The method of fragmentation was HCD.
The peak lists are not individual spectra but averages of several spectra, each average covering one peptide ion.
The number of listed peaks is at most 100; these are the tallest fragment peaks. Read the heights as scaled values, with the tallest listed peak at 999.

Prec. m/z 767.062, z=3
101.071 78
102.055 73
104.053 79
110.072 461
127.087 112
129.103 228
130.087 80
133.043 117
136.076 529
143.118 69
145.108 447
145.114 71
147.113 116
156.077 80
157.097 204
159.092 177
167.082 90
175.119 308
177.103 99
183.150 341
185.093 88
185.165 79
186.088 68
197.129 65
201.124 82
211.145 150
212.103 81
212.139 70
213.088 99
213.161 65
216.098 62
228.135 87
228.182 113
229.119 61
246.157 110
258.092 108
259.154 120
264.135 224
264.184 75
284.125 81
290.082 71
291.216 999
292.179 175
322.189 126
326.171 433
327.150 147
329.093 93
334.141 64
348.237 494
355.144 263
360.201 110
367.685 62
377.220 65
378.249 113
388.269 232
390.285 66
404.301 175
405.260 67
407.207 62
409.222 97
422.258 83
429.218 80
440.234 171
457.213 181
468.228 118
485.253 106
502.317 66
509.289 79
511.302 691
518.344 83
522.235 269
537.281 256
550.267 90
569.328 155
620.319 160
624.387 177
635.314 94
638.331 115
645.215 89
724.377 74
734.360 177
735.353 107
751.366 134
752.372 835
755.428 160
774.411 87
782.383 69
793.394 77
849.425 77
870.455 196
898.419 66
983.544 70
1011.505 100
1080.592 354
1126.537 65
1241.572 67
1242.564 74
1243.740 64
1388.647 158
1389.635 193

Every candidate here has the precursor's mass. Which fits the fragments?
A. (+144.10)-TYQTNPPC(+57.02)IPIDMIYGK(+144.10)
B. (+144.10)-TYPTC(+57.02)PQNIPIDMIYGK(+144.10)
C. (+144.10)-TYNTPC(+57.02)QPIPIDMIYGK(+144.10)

Answer: A

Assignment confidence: secure
Peaks accounted for: 101.071: imm. Q, 104.053: imm. M, 133.043: imm. C(cam), 136.076: imm. Y, 145.108: tag ion, 246.157: b1, 291.216: y1, 326.171: internal PID, 348.237: y2, 355.144: internal PPC(+57.02), 409.222: b2, 457.213: internal PIDM, 468.228: internal PPC(+57.02)I, 509.289: a3, 511.302: y3, 537.281: b3, 620.319: b4-18, 624.387: y4, 638.331: b4, 724.377: a5, 734.360: b5-18, 735.353: b5-17, 752.372: b5, 755.428: y5, 774.411: y12^2+, 849.425: b6, 870.455: y6, 983.544: y7, 1080.592: y8